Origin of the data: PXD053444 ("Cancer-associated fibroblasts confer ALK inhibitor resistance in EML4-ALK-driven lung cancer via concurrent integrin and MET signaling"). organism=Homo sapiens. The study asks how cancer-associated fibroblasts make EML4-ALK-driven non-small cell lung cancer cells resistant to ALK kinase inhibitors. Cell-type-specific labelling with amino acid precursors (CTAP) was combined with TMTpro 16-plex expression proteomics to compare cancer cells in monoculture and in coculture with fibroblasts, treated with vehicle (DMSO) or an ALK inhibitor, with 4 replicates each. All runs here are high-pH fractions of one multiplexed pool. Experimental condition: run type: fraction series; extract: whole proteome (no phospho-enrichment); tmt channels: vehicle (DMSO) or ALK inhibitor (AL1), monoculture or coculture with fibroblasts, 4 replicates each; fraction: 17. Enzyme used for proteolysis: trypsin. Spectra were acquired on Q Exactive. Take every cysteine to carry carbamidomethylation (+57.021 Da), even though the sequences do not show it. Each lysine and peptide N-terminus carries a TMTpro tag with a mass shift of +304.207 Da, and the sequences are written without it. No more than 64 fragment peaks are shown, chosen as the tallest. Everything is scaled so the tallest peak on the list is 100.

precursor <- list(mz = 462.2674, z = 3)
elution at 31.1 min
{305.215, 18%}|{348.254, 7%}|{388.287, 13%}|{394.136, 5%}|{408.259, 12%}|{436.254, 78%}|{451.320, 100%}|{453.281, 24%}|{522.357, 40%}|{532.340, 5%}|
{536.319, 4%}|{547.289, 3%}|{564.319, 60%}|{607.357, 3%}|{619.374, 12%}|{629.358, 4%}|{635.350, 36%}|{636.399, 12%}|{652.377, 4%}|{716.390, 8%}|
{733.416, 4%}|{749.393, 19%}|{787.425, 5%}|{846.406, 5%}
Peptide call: MQANNAK 0.99
Modified residues: only the fixed ones | Formula: C46[13C]14H103N13[15N]4O17S | Precursor error: +1.0 ppm | Share of listed intensity explained: 72% | Cleavages seen: 5 of 6 | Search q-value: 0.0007 | From protein: Large ribosomal subunit protein eL29 (RPL29, P47914) | Location: 57-63 | Observed mass: 1383.780 Da | Residues the ladder does not order: Q2-A3
Assignments: 305.215 is whole tag; 408.259 is a1+; 436.254 is b1+; 451.320 is y1+; 522.357 is y2+; 536.319 is a2+; 547.289 is b2-NH3+; 607.357 is a3+; 619.374 is y3-NH3+; 635.350 is b3+; 636.399 is y3+; 733.416 is y4-NH3+; 749.393 is b4+; 846.406 is b5-NH3+